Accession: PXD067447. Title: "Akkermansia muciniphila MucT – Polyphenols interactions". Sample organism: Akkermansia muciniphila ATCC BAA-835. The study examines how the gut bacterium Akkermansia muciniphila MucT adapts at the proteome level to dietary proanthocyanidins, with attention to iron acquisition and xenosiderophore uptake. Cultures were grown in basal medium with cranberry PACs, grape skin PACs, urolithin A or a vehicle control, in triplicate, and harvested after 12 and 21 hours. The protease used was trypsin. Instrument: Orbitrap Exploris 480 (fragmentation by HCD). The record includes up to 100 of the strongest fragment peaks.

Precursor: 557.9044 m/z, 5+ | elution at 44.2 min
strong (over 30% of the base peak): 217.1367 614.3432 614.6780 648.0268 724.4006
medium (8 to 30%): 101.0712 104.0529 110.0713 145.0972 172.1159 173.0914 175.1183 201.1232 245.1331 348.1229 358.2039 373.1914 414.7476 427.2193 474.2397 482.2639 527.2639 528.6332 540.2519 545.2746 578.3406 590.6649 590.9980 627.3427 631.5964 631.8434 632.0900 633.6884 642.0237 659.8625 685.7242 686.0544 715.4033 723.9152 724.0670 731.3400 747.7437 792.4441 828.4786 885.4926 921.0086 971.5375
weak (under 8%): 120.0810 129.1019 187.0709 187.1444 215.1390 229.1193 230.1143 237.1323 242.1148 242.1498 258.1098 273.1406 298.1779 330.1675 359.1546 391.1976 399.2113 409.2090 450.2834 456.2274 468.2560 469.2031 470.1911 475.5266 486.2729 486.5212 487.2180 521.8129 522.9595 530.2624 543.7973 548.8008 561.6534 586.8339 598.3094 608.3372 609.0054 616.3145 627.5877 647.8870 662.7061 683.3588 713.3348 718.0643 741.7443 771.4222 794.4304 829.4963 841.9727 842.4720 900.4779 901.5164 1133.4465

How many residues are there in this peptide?
24 residues long.

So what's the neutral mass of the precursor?
2784.486 Da, obtained as 5 × (m/z − 1.00728).

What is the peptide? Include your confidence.
- MLQTAADITASVHKFETILHQFKR (0.99)

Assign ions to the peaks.
101.07 Q immonium; 104.05 M immonium; 110.07 H immonium; 120.08 F immonium; 145.10 TA-CO internal; 173.09 TA internal; 175.12 y1+; 187.07 AD internal; 187.14 IT-CO internal; 201.12 DI-CO internal; 215.14 IT internal; 217.14 a2+; 229.12 DI internal; 230.11 QT internal; 242.15 LQ internal; 245.13 b2+; 258.11 AAD internal; 330.17 DIT internal; 358.20 y5++; 359.15 TAAD internal; 373.19 b3+; 414.75 y6++; 450.28 y3+; 456.23 b4-H2O+; 474.24 b4+; 521.81 y8++; 527.26 b5-H2O+; 528.63 y12+++; 545.27 b5+; 561.65 y13+++; 578.34 y4+; 590.66 y14+++; 591.00 y14+++ isotope; 598.31 b6-H2O+; 614.34 y15+++; 614.68 y15+++ isotope; 616.31 b6+; 648.03 y16+++; 659.86 y10++; 685.72 y17+++; 686.05 y17+++ isotope; 713.33 b7-H2O+; 715.40 y5+; 723.92 y11++; 724.07 y18+++; 731.34 b7+; 747.74 y19+++; 771.42 y20+++; 792.44 y12++; 828.48 y6+; 841.97 y13++; 842.47 y13++ isotope; 885.49 y14++; 921.01 y15++; 971.54 y16++

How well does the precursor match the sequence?
The error is +4.0 ppm relative to the theoretical m/z of 557.9022.

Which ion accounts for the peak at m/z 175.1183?
Ion y1+ is the peak at m/z 175.1183: the last residue (R), charge 1+.